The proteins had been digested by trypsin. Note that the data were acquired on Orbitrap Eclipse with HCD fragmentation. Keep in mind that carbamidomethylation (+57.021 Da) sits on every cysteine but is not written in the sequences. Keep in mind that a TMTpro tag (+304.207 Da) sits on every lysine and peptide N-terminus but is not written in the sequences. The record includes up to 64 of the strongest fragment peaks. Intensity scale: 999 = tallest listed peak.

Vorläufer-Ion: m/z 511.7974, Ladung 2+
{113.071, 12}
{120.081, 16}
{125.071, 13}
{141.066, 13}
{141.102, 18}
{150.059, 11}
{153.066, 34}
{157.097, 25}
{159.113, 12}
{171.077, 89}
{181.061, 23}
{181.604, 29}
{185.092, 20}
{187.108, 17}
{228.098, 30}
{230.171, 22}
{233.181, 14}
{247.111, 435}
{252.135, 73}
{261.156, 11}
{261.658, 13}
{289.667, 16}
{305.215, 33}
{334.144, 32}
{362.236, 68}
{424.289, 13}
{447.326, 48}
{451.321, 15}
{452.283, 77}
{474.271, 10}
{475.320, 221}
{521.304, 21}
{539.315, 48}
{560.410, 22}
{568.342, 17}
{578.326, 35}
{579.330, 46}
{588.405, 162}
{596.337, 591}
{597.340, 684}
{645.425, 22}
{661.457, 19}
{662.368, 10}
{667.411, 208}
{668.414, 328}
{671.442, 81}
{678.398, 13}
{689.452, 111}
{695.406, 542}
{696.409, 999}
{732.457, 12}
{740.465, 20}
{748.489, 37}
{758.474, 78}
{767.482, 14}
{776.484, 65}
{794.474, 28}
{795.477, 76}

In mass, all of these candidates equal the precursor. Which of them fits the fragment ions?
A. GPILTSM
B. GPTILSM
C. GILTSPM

Candidate C. The b and y ions that match come to 2 for A, 2 for B and 8 for C.

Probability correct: 0.99
Fragment annotation: y1 = 150.059, y2 = 247.111, tag ion = 305.215, y3 = 334.144, b1 = 362.236, a2 = 447.326, b2 = 475.320, a3 = 560.410, b3 = 588.405, a4 = 661.457, b4-H2O = 671.442, b4 = 689.452, a5 = 748.489, b5-H2O = 758.474, b5 = 776.484